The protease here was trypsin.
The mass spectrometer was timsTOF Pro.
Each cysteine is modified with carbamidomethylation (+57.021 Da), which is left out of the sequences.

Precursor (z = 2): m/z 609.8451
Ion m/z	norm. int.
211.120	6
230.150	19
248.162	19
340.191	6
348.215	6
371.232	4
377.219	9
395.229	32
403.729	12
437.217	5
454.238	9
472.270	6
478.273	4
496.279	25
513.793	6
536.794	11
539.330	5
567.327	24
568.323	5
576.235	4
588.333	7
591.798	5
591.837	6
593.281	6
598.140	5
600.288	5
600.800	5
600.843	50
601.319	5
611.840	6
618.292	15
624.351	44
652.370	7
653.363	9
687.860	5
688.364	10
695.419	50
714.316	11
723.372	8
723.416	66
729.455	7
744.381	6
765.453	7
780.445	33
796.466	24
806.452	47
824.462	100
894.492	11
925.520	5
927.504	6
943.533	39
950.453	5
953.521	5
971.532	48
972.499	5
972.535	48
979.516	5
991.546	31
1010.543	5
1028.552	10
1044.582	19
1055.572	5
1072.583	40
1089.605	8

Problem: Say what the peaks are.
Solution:
b2-NH3: 211.12
y2-H2O: 230.15
y2: 248.16
internal LGVT: 371.23
y3-H2O: 377.22
y3: 395.23
b8-H2O^2: 403.73
b4-NH3: 437.22
b4: 454.24
y4-H2O: 478.27
y4: 496.28
b10^2: 536.79
a5: 539.33
b5: 567.33
precursor-H2O^2: 600.84
b6: 624.35
y6: 652.37
a7: 695.42
b7: 723.42
y7: 765.45
a8: 796.47
b8-H2O: 806.45
b8: 824.46
y8: 894.49
a9: 943.53
b9-H2O: 953.52
b9: 971.53
b9 M+1: 972.54
y9: 991.55
a10: 1044.58
b10: 1072.58

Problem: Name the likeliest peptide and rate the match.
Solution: ARPELGVTFTK
Reliability: confident, 99%
Close rivals: -

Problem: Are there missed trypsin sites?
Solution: None were missed.

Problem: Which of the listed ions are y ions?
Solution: y2, y3, y4, y6, y7, y8 and y9.

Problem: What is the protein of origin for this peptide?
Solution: glycogenin glucosyltransferase (XAT740_LOCUS18175, A0A814NX25, Adineta ricciae), residues 76 to 86; number of other genes with the same peptide: 3.

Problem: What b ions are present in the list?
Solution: b4, b5, b6, b7, b8, b9 and b10.